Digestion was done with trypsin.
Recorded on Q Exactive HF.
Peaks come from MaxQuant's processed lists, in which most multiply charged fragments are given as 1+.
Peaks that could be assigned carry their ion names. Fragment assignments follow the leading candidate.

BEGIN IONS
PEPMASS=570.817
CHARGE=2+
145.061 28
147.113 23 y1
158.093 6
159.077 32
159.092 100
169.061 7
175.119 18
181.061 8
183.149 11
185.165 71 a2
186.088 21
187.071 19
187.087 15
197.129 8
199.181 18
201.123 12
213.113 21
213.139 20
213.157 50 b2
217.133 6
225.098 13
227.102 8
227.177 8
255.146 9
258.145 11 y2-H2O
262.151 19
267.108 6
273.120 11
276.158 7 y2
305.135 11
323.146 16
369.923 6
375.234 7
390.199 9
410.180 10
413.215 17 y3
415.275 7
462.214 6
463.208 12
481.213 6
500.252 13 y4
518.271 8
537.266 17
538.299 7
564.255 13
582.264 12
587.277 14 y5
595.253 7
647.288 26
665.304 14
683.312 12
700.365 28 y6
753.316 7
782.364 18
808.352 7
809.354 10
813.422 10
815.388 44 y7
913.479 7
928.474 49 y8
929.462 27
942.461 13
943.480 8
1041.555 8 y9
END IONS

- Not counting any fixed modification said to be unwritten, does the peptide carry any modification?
  None.

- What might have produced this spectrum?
    VLLDLSSHEK: secure

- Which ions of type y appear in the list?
  y1, y2, y3, y4, y5, y6, y7, y8 and y9.

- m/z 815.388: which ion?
  At m/z 815.388 the ion is y7, which denotes the last 7 residues (DLSSHEK), charge 1+.

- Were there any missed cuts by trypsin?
  None were missed.

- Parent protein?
  Symplekin (SYMPK, Q92797), residues 716 to 725.